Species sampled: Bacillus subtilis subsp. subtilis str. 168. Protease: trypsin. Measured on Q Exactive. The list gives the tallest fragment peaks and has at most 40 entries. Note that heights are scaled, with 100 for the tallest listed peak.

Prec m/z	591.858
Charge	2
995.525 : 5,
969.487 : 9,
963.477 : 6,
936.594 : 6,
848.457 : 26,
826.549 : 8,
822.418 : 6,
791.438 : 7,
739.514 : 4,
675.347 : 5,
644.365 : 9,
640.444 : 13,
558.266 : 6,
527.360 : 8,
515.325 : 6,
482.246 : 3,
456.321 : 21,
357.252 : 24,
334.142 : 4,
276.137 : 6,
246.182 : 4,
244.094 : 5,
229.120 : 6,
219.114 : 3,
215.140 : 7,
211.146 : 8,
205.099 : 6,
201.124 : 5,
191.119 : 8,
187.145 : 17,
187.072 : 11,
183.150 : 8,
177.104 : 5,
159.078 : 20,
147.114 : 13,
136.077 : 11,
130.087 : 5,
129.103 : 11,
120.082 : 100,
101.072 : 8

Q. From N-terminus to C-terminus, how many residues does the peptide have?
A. The peptide has 11 residues.

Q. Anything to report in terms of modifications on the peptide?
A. None to report.

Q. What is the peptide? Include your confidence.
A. IDQSVLAPLVK
Certainty: 0.99

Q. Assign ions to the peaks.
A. 101.072 = immonium Q, 129.103 = y(1)-H2O, 130.087 = y(1)-NH3, 147.114 = y(1), 201.124 = a(2), 229.120 = b(2), 246.182 = y(2), 456.321 = y(4), 527.360 = y(5), 640.444 = y(6), 739.514 = y(7), 826.549 = y(8), 936.594 = y(9)-H2O

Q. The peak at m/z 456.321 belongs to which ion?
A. The m/z 456.321 peak is y(4), meaning the last 4 residues (PLVK), charge 1+.